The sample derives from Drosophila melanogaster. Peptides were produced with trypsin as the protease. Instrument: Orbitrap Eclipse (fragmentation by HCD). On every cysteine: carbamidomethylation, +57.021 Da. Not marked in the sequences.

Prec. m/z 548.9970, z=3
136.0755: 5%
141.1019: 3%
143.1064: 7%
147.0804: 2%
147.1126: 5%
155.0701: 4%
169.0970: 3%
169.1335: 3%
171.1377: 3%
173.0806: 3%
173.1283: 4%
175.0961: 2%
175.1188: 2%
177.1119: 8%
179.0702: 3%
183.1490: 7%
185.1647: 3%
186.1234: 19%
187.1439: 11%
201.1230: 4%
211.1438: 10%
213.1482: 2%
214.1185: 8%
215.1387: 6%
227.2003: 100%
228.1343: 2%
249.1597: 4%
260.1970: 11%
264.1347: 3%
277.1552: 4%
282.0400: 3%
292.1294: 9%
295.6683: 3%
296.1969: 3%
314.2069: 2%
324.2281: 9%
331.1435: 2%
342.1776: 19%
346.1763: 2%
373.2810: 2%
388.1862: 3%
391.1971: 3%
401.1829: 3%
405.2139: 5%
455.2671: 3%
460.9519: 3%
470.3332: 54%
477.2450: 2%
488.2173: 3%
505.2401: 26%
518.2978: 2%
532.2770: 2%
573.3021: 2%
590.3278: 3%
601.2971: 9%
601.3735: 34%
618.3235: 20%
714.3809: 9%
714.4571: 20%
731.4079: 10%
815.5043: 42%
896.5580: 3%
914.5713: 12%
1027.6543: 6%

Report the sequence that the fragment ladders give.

The neutral mass is 1643.969 Da for the 3+ precursor at m/z 548.9970.

y ions read from the C-terminal end; the starting point is water plus a proton (19.018):
y1 147.1126: +128.0948 = K
y2 260.1970: +113.0844 = L/I
y3 373.2810: +113.0840 = L/I
y4 470.3332: +97.0522 = P
y5 601.3735: +131.0403 = M
y6 714.4571: +113.0836 = L/I
y7 815.5043: +101.0472 = T
y8 914.5713: +99.0670 = V
y9 1027.6543: +113.0830 = L/I
Last y -> MH+ (whole peptide): 617.32 = residues left unassigned

The b-ion series, read from the N-terminus, with a start of 1.007 (one proton):
b2 214.1185: +213.1112 = maybe G + R, or N + V; order not shown
b3 342.1776: +128.0591 = Q
b4 505.2401: +163.0625 = Y
b5 618.3235: +113.0834 = L/I
b6 731.4079: +113.0844 = L/I

Sequence with mass gaps: [213.1112]QYLLVTLMPLLK. Each L may be isoleucine.

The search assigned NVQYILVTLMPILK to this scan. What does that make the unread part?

Gap 213.1112 -> NV (213.111)
Calculated mass 1643.968 Da; observed 1643.969 Da.

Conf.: 99%
Fragment assignments: imm Y = 136.0755 | y1 = 147.1126 | int VT-CO = 173.1283 | int PI-CO = 183.1490 | a2 = 186.1234 | y3²⁺ = 187.1439 | int VT = 201.1230 | int PI = 211.1438 | b2 = 214.1185 | int TL = 215.1387 | int VQ = 228.1343 | int YI-CO = 249.1597 | y2 = 260.1970 | int QY-CO = 264.1347 | int YI = 277.1552 | int QY = 292.1294 | int LVT-H2O = 296.1969 | int LVT = 314.2069 | int PIL = 324.2281 | b3 = 342.1776 | int TLM = 346.1763 | y3 = 373.2810 | int VQY = 391.1971 | int QYI = 405.2139 | int LMPI = 455.2671 | y4 = 470.3332 | a4 = 477.2450 | b4-NH3 = 488.2173 | b4 = 505.2401 | int QYIL = 518.2978 | a5 = 590.3278 | b5-NH3 = 601.2971 | y5 = 601.3735 | b5 = 618.3235 | b6-NH3 = 714.3809 | y6 = 714.4571 | b6 = 731.4079 | y7 = 815.5043 | y8-H2O = 896.5580 | y8 = 914.5713 | y9 = 1027.6543